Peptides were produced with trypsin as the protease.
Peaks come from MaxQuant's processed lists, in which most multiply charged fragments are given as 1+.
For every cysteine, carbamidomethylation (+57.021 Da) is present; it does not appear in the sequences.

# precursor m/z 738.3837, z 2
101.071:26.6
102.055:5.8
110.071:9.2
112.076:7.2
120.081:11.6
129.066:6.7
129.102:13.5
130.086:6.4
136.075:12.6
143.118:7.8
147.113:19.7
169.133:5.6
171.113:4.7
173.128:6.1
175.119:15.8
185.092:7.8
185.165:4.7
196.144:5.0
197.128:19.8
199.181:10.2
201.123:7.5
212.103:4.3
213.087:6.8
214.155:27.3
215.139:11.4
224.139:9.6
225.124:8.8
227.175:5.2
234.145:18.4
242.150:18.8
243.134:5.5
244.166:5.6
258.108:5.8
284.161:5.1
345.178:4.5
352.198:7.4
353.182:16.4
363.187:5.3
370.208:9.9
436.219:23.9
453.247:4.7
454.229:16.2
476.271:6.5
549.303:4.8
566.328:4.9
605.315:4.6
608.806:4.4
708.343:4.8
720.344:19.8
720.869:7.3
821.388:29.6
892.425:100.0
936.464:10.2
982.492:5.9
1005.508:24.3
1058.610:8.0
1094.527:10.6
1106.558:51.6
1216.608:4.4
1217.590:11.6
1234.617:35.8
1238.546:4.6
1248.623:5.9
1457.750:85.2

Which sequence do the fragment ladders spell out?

The neutral mass calculated from the precursor m/z 738.3837 and charge 2+ is 1474.753 Da.

We read the y series from the C-terminus, starting from water plus a proton (19.018):
y1 147.113: +128.095 = K
y2 234.145: +87.032 = S
y3 363.187: +129.042 = E
y4 476.271: +113.084 = L/I
y5 605.315: +129.044 = E
y6 720.344: +115.029 = D
y7 821.388: +101.044 = T
y8 892.425: +71.037 = A
y9 1005.508: +113.083 = L/I
y10 1106.558: +101.050 = T
y11 1234.617: +128.059 = Q
From: last y ion; to: whole peptide (MH+); difference: 241.14 = a gap, perhaps L/I + Q

With a proton (1.007) as the starting point, the b ladder from the N-terminus reads:
b2 242.150: +241.143 = a gap, perhaps L/I + Q
b3 370.208: +128.058 = Q

Result: <241.143>QTLATDELESK, incomplete where a mass is shown. Leu and Ile weigh the same, so both are written L.

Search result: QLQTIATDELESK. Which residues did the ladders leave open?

Gap 241.143 -> QL (241.143)
The whole peptide comes to 1474.752 Da, against 1474.753 measured.

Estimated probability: 99%
Labelled peaks: 147.113 [y1]; 234.145 [y2]; 363.187 [y3]; 476.271 [y4]; 605.315 [y5]; 720.344 [y6]; 821.388 [y7]; 892.425 [y8]; 1005.508 [y9]; 1106.558 [y10]; 1234.617 [y11]; 242.150 [b2]; 370.208 [b3]; 129.102 [y1-18]; 130.086 [y1-17]; 345.178 [y3-18]; 1216.608 [y11-18]; 1217.590 [y11-17]; 608.806 [y11-18^2+]; 224.139 [b2-18]; 225.124 [b2-17]; 352.198 [b3-18]; 353.182 [b3-17]; 453.247 [b4-18]; 454.229 [b4-17]; 566.328 [b5-18]; 982.492 [b9-18]; 101.071 [a1]; 214.155 [a2]; 197.128 [internal-TI-18]; 215.139 [internal-TI]; 243.134 [internal-EL]; 102.055 [Imm-E]